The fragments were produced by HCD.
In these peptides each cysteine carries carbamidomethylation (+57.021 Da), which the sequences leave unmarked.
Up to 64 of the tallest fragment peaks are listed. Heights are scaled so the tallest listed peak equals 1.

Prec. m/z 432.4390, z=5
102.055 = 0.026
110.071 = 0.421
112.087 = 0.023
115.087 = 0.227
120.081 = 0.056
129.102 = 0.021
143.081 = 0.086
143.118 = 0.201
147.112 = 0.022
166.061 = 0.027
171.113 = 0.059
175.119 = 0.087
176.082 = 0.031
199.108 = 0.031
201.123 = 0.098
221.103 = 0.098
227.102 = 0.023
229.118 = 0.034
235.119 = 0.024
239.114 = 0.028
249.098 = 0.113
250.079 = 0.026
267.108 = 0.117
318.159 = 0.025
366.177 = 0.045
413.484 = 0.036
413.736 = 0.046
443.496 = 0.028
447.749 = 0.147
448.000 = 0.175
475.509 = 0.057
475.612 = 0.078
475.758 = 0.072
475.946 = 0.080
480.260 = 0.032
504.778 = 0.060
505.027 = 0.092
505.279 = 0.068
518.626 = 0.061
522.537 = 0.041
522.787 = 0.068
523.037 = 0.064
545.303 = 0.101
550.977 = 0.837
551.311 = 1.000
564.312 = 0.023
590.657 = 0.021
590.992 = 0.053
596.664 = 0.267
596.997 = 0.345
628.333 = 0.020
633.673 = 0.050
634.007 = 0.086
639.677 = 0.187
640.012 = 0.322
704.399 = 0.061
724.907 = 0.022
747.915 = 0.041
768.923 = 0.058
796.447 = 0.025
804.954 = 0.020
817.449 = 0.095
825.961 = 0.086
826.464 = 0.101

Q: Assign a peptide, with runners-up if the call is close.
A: AAVEHPEAVRQLHREFLR
Est. probability: 0.99

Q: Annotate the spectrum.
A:
imm E 102.06
imm H 110.07
imm R-NH3 112.09
a2 115.09
imm F 120.08
b2 143.08
y1 175.12
int. VEH 366.18
y11+++ 475.61
y11+++ M+1 475.95
b13+++ 480.26
y12+++ 518.63
y13+++ 550.98
y13+++ M+1 551.31
y4 564.31
y14+++ 596.66
y14+++ M+1 597.00
y15+++ 639.68
y15+++ M+1 640.01
y11-NH3++ 704.40
y12-NH3++ 768.92
y13-NH3++ 817.45
y13++ 825.96
y13++ M+1 826.46

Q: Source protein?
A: Betaine--homocysteine S-methyltransferase 1 (BHMT, Q93088), residues 48 to 65.

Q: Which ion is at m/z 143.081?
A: The peak at m/z 143.081 is the ion b2, which here means the first 2 residues (AA), charge 1+.

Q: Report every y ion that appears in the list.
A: y1, y4, y11, y12, y13, y14 and y15.